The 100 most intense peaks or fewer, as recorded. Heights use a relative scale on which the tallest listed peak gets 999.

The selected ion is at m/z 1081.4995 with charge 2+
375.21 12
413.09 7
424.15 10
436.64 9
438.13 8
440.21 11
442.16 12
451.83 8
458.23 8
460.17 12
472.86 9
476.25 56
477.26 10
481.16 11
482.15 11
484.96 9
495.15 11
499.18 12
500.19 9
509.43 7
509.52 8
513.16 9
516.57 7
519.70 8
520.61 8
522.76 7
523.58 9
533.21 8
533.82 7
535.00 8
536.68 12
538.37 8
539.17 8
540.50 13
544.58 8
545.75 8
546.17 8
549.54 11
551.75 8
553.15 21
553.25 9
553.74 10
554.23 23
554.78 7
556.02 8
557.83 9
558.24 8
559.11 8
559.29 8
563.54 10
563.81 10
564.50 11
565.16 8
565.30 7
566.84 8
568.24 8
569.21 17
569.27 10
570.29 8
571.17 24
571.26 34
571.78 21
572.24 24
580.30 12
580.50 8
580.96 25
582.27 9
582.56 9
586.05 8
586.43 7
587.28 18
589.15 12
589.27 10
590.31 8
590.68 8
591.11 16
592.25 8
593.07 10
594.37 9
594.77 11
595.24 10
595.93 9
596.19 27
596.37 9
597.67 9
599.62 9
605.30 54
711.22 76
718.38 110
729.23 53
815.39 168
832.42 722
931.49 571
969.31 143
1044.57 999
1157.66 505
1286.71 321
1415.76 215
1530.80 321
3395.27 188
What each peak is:
| m/z | ion |
|---|---|
| 375.21 | y(3) +MPK |
| 476.25 | y(4) +T |
| 605.30 | y(5) +E |
| 718.38 | y(6) +L |
| 832.42 | y(7) +N |
| 931.49 | y(8) +V |
| 1044.57 | y(9) +L |
| 1157.66 | y(10) +I |
| 1286.71 | y(11) +E |
| 1415.76 | y(12) +E |
| 460.17 | b(5) |
| 587.28 | y(5)-H2O |
| 815.39 | y(7)-NH3 |
| 442.16 | b(5)-H2O |
| 499.18 | b(6)-H2O |
| 729.23 | b(8)-H2O |
| 458.23 | internal NLET |
| 477.26 | y(4) isotope |
Plausible peptides:
- TGEGDGDDEEILVNLETMPK, 0.99
Mods: none; Monoisotopic mass: 2160.9733 Da; Intensity explained: 71%; Backbone bonds with an ion: 11 of 19; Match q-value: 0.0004; Precursor neutral mass: 2160.984 Da; Order taken from the database: T1-D5, G6-D8, M18-K20

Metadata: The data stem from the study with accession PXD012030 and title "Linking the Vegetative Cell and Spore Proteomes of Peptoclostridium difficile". Species sampled: Clostridioides difficile 630. Bead-beating lysis, reduction/alkylation, Lys-C/trypsin digestion, C18 desalting, ZIC-HILIC fractionation into 10 fractions; nanoLC C18 (120 min gradient) on Apex Ultra 7 T FT-ICR, data-dependent MS/MS; 15N metabolic labelling of vegetative cells. Sample details: strain: 630; method: 15N metabolic labelling; ZIC-HILIC fractionation; nanoLC FT-ICR MS/MS. The proteins underwent trypsin digestion.